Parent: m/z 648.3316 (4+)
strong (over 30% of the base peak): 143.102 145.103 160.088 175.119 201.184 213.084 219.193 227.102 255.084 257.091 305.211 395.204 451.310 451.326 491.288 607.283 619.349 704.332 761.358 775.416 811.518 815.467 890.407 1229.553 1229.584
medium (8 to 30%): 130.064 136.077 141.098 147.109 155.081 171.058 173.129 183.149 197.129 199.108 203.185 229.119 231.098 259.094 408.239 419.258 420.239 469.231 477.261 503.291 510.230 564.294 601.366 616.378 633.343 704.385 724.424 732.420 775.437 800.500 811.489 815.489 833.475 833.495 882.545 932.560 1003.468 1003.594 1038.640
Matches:
1) [iTRAQ8plex]-WQLTVATEQPELEGPPDGYR (99%)
Mods: an iTRAQ 8-plex tag on the N-terminus; Chemical formula: C109[13C]7H176N29[15N]O37; Calculated monoisotopic mass: 2589.3018 Da; Mass error: -1.7 ppm; Matched intensity: 40%; Cleavages seen: 15 of 19; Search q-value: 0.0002; Organism: Mus musculus; Measured neutral mass: 2589.297 Da
Peaks accounted for: 175.119: y1, 395.204: y3, 510.230: y4, 607.283: y5, 704.332: y6, 761.358: y7, 890.407: y8, 1003.468: y9, 1229.584: y11, 491.288: b1, 619.349: b2, 732.420: b3, 833.475: b4, 932.560: b5, 1003.594: b6, 815.467: b4-H2O, 469.231: int PELE, 136.077: immonium Y, 305.211: intact tag

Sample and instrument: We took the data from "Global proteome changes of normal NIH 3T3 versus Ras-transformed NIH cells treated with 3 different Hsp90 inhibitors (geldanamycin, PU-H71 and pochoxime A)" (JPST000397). Biological source: Mus musculus. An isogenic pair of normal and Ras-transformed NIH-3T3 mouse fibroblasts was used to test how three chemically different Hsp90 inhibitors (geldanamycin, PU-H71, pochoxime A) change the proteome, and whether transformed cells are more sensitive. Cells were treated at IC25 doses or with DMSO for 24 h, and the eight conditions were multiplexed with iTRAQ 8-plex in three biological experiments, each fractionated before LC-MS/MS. The sample: material: cultured fibroblast cells; time: 24 h treatment; medium: DMEM with 10% fetal bovine serum; mixed in run: normal NIH-3T3 and Ras-transformed NIH-3T3 cells treated with vehicle (DMSO), geldanamycin, PU-H71 or pochoxime A. The digesting enzyme was trypsin. Acquisition instrument: TripleTOF 5600.